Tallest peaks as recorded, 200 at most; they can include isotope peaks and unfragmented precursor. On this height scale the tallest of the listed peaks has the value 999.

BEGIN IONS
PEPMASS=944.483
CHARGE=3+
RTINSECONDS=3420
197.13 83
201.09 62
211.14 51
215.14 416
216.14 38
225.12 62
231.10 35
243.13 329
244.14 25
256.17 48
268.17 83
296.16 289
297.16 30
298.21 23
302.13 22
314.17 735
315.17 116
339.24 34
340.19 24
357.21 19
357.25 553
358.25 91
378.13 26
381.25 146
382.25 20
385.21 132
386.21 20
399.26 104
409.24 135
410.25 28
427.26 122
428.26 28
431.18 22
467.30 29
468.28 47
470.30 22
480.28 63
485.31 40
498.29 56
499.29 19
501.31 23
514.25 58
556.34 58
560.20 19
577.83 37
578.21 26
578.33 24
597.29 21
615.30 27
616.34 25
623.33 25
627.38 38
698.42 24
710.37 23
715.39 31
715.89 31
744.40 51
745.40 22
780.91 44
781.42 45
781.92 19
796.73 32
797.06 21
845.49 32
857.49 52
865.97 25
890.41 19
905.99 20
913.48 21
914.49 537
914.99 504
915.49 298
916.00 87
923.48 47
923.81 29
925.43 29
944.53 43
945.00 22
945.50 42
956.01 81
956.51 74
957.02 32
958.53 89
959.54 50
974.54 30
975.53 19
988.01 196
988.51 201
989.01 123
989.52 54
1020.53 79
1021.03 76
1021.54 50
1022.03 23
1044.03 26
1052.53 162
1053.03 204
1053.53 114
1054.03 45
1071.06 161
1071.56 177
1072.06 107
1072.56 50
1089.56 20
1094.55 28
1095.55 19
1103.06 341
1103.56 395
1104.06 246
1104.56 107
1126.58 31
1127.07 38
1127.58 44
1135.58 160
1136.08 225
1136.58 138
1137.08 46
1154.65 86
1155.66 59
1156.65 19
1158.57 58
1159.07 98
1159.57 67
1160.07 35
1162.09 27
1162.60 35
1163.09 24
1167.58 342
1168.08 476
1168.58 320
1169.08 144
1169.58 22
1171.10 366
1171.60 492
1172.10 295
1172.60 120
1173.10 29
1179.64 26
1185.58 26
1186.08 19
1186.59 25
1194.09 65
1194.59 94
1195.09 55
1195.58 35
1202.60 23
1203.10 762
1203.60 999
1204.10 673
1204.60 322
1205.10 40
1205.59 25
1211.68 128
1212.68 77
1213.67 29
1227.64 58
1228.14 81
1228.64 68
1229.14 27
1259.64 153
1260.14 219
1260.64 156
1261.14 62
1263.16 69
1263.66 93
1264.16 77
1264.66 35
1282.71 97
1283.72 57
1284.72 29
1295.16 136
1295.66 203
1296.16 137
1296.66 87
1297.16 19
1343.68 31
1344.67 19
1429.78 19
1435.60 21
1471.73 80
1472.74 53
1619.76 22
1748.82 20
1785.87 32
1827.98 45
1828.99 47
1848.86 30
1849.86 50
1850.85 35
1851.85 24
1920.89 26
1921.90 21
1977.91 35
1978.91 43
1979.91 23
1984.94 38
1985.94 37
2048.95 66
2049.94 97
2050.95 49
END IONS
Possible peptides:
1. EIAIAETEM(ox)PGLMAIRDEFAAAQPLK 99%
PTMs: oxidation on M9 | Explained intensity: 84% | Bond coverage: 20 of 25 | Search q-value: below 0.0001 | Protein's organism: Cupriavidus necator | Stretches of unproven order: E1-I2, G11-L12, A14-I15, P24-K26
Assignments: 201.09: internal-AE; 211.14: internal-PL; 215.14: a2; 216.14: a2 isotope; 225.12: b2-H2O; 231.10: internal-ET; 243.13: b2; 244.14: b2 isotope; 256.17: internal-AIA; 268.17: internal-PGL; 296.16: b3-H2O; 297.16: b3-H2O isotope; 298.21: internal-IAI; 302.13: internal-AET; 314.17: b3; 315.17: b3 isotope; 339.24: y3-H2O; 357.25: y3; 358.25: y3 isotope; 378.13: internal-TEM(ox); 385.21: internal-AIAE; 386.21: internal-AIAE isotope; 399.26: a4; 409.24: b4-H2O; 410.25: b4-H2O isotope; 427.26: b4; 428.26: b4 isotope; 431.18: internal-AETE; 467.30: y4-H2O; 468.28: y4-NH3; 470.30: a5; 480.28: b5-H2O; 485.31: y4; 498.29: b5; 499.29: b5 isotope; 556.34: y5; 623.33: y11++; 627.38: y6; 698.42: y7; 710.37: b7-H2O; 715.39: y13++; 715.89: y13++ isotope; 780.91: y14++; 781.42: y14++ isotope; 781.92: y14++ 2nd isotope; 845.49: y8; 865.97: y16++; 905.99: y17-NH3++; 914.49: y17++; 914.99: y17++ isotope; 915.49: y17++ 2nd isotope; 916.00: y17++ 3rd isotope; 956.01: y18-CH4SO++; 956.51: y18-CH4SO++ isotope; 957.02: y18-CH4SO++ 2nd isotope; 974.54: y9; 975.53: y9 isotope; 988.01: y18++; 988.51: y18++ isotope; 989.01: y18++ 2nd isotope; 989.52: y18++ 3rd isotope; 1020.53: y19-CH4SO++; 1021.03: y19-CH4SO++ isotope; 1021.54: y19-CH4SO++ 2nd isotope; 1022.03: y19-CH4SO++ 3rd isotope; 1044.03: y19-NH3++; 1052.53: y19++; 1053.03: y19++ isotope; 1053.53: y19++ 2nd isotope; 1054.03: y19++ 3rd isotope; 1071.06: y20-CH4SO++; 1071.56: y20-CH4SO++ isotope; 1072.06: y20-CH4SO++ 2nd isotope; 1072.56: y20-CH4SO++ 3rd isotope; 1089.56: y10; 1094.55: y20-NH3++; 1103.06: y20++; 1103.56: y20++ isotope; 1104.06: y20++ 2nd isotope; 1104.56: y20++ 3rd isotope; 1135.58: y21-CH4SO++; 1136.08: y21-CH4SO++ isotope; 1136.58: y21-CH4SO++ 2nd isotope; 1137.08: y21-CH4SO++ 3rd isotope; 1158.57: y21-H2O++; 1159.07: y21-H2O++ isotope; 1159.57: y21-H2O++ 2nd isotope; 1160.07: y21-H2O++ 3rd isotope; 1167.58: y21++; 1168.08: y21++ isotope; 1168.58: y21++ 2nd isotope; 1169.08: y21++ 3rd isotope; 1171.10: y22-CH4SO++; 1171.60: y22-CH4SO++ isotope; 1172.10: y22-CH4SO++ 2nd isotope; 1172.60: y22-CH4SO++ 3rd isotope; 1194.09: y22-H2O++; 1194.59: y22-H2O++ isotope; 1195.09: y22-H2O++ 2nd isotope; 1195.58: y22-H2O++ 3rd isotope; 1203.10: y22++; 1203.60: y22++ isotope; 1204.10: y22++ 2nd isotope; 1204.60: y22++ 3rd isotope; 1227.64: y11-H2O; 1228.64: y11-H2O isotope; 1259.64: y23++; 1260.14: y23++ isotope; 1260.64: y23++ 2nd isotope; 1261.14: y23++ 3rd isotope; 1263.16: y24-CH4SO++; 1263.66: y24-CH4SO++ isotope; 1264.16: y24-CH4SO++ 2nd isotope; 1264.66: y24-CH4SO++ 3rd isotope; 1295.16: y24++; 1295.66: y24++ isotope; 1296.16: y24++ 2nd isotope; 1296.66: y24++ 3rd isotope; 1429.78: y13; 1827.98: y17; 1828.99: y17 isotope

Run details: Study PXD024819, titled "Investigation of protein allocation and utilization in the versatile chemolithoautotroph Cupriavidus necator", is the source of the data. Origin (species): Cupriavidus necator H16. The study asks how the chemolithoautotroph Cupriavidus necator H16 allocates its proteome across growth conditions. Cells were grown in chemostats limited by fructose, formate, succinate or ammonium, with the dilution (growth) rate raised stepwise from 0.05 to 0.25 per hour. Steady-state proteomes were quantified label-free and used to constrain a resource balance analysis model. Digested with trypsin. Mass spectrometer: Q Exactive HF. Fragmentation method: HCD.